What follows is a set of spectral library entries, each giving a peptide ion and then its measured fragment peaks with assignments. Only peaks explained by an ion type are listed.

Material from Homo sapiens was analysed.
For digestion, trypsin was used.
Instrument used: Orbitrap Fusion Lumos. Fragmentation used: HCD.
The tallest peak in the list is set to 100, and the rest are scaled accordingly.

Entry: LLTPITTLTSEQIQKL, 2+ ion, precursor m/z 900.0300
199.180, 51 (a2); 227.175, 62 (b2); 260.197, 30 (y2);
294.181, 17 (int LTP-H2O); 312.192, 37 (int LTP); 328.223, 25 (b3);
370.245, 13 (y3-H2O); 371.229, 11 (y3-NH3); 388.255, 14 (y3);
413.239, 13 (int TPIT); 458.224, 8 (int SEQI); 501.339, 12 (y4);
526.324, 10 (int PITTL); 627.372, 11 (int PITTLT); 629.398, 14 (y5);
727.416, 8 (y13-H2O++); 736.421, 19 (y13++); 758.441, 9 (y6);
777.938, 9 (y14-H2O++); 778.443, 10 (y14-H2O++ 13C); 786.945, 10 (y14++);
845.473, 25 (y7); 946.520, 61 (y8); 1059.604, 34 (y9);
1160.650, 44 (y10); 1261.699, 100 (y11); 1374.782, 17 (y12);
1471.836, 92 (y13); 1572.884, 16 (y14)
Confidence: 0.99

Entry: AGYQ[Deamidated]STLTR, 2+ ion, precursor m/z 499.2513
101.071, 3 (a2); 129.066, 5 (b2); 136.076, 82 (immonium Y);
175.119, 9 (y1); 193.097, 13 (int GY-CO); 215.139, 1 (int TL);
221.092, 7 (int GY); 259.140, 2 (y2-NH3); 264.135, 1 (a3);
265.119, 14 (int YQ[Deamidated]-CO); 276.167, 9 (y2); 292.130, 15 (b3);
293.114, 17 (int YQ[Deamidated]); 350.135, 3 (int GYQ[Deamidated]); 380.147, 2 (int YQ[Deamidated]S);
389.251, 8 (y3); 393.177, 5 (a4); 421.172, 4 (b4);
426.217, 7 (y7-H2O++); 435.222, 8 (y7++); 454.728, 3 (y8-H2O++);
490.247, 2 (p-H2O++); 490.299, 20 (y4); 559.320, 4 (y5-H2O);
577.331, 100 (y5); 688.363, 13 (y6-H2O); 706.373, 76 (y6);
851.422, 2 (y7-H2O); 869.437, 15 (y7); 908.445, 2 (y8-H2O);
926.458, 17 (y8)
Confidence: 0.99

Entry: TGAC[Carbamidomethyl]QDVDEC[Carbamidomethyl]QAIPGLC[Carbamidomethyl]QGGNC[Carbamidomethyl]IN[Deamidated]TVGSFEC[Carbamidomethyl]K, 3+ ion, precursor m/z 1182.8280
171.112, 4 (int GL); 240.135, 3 (int TVG-H2O); 258.144, 4 (int TVG);
268.165, 3 (int IPG); 282.181, 4 (int AIP); 289.095, 4 (int C[Carbamidomethyl]Q);
307.143, 12 (y2); 428.197, 3 (int PGLC[Carbamidomethyl]); 436.185, 5 (y3);
583.254, 9 (y4); 633.224, 5 (b6); 714.288, 6 (b7-H2O);
727.308, 25 (y6); 732.299, 8 (b7); 826.375, 10 (y7);
847.324, 9 (b8); 916.372, 4 (y16++); 927.427, 16 (y8);
976.368, 6 (b9); 1041.451, 14 (y19-NH3++); 1042.450, 25 (y9);
1049.953, 100 (y19++); 1106.490, 6 (y20++); 1136.403, 5 (b10);
1137.518, 5 (y10-H2O); 1155.539, 4 (y10); 1264.453, 4 (b11);
1315.573, 7 (y11); 1317.478, 4 (b12-H2O); 1318.470, 5 (b12-NH3);
1335.493, 14 (b12); 1430.574, 5 (b13-H2O); 1431.554, 5 (b13-NH3);
1448.577, 12 (b13); 1486.623, 5 (y13); 1543.653, 8 (y14);
1671.709, 4 (y15)
Confidence: 0.98

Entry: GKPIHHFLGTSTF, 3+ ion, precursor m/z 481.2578
166.086, 100 (y1); 169.097, 7 (b2-NH3); 186.124, 32 (b2);
249.124, 10 (y2-H2O); 267.134, 14 (y2); 348.203, 7 (int PIH);
409.227, 5 (b7++); 465.770, 8 (b8++); 485.263, 9 (int PIHH);
494.281, 9 (b9++); 533.320, 6 (b5); 535.279, 3 (int IHHF);
535.799, 10 (b10-H2O++); 544.804, 9 (b10++); 579.315, 14 (b11-H2O++);
588.318, 6 (b11++); 629.839, 4 (b12-H2O++); 632.331, 14 (int PIHHF);
670.380, 6 (b6); 745.415, 15 (int PIHHFL); 817.446, 6 (b7);
930.530, 5 (b8)
Confidence: 0.99